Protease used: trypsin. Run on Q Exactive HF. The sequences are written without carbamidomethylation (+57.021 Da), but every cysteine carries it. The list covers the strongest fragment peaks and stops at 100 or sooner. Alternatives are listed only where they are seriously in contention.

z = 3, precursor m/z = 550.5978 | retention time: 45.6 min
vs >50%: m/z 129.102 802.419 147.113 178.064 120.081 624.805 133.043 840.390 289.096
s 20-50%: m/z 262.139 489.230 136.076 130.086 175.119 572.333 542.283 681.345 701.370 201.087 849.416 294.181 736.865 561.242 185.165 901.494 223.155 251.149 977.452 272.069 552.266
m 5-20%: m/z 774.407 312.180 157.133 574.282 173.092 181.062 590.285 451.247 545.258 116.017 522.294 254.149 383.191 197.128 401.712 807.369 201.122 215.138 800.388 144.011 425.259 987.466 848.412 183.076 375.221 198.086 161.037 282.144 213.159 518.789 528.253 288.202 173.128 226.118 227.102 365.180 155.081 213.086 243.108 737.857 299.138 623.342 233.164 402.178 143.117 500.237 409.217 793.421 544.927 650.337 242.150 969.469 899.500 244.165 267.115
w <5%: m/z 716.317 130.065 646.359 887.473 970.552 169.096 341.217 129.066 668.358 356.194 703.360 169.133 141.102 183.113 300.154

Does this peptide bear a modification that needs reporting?
None.

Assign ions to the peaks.
imm F 120.08
y1-H2O 129.10
y1-NH3 130.09
a1 133.04
y1 147.11
y2 262.14
b2-NH3 272.07
b2 289.10
y5(2+) 312.18
y3 375.22
b3 402.18
internal-TGLH 409.22
y8(2+) 489.23
y4 522.29
precursor-NH3(3+) 544.93
y10(2+) 574.28
y5 623.34
y11(2+) 624.81
y12(2+) 681.35
y13-NH3(2+) 736.87
y7 840.39
b8-H2O 849.42
y8 977.45

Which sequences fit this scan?
CQITGLHGCTFIDK [99%]
Probable second peptide in the scan: EAVTEFLHR, 2+, precursor 551.29. Ions: y1 175.12, b2 201.09, b3 300.15, y3 425.26, y4 572.33, y5 701.37, y6 802.42, y7 901.49